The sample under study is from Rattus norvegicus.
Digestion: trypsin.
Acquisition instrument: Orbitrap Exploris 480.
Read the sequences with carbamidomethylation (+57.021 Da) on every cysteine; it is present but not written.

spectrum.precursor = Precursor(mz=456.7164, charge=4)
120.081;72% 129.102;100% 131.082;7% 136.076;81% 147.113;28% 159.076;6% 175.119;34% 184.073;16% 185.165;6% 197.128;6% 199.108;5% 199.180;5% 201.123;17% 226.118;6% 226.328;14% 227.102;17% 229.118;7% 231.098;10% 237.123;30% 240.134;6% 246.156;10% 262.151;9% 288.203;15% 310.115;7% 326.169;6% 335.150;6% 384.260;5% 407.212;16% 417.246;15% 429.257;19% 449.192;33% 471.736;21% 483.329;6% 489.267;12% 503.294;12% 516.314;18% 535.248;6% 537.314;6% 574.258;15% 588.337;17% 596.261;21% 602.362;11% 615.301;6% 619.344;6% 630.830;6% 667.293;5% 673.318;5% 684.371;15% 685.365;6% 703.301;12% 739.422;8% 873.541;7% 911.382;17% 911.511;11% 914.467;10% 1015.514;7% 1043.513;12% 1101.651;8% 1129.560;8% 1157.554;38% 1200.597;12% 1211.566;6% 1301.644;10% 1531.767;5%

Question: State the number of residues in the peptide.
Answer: Peptide length = 14 residues.

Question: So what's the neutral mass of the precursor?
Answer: Multiplying (m/z − 1.00728) by 4 gives a neutral mass of 1822.836 Da.

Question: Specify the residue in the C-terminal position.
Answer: R (arginine).

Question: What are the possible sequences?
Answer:
1. RRELEEETNAFNCR [99%]

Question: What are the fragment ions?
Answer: 120.081 -> imm. F, 1157.554 -> b9, 175.119 -> y1, 449.192 -> y3, 471.736 -> b7²⁺, 596.261 -> y4, 407.212 -> b6²⁺, 1043.513 -> b8, 1129.560 -> a9, 1015.514 -> a8, 1211.566 -> b10-NH3, 335.150 -> y2, 667.293 -> y5

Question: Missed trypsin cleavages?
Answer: 2 in total, after R1 and R2.

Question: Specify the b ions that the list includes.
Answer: b6, b7, b8 and b9.

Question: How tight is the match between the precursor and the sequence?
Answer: Since the calculated m/z is 456.7168, the error works out to -0.8 ppm.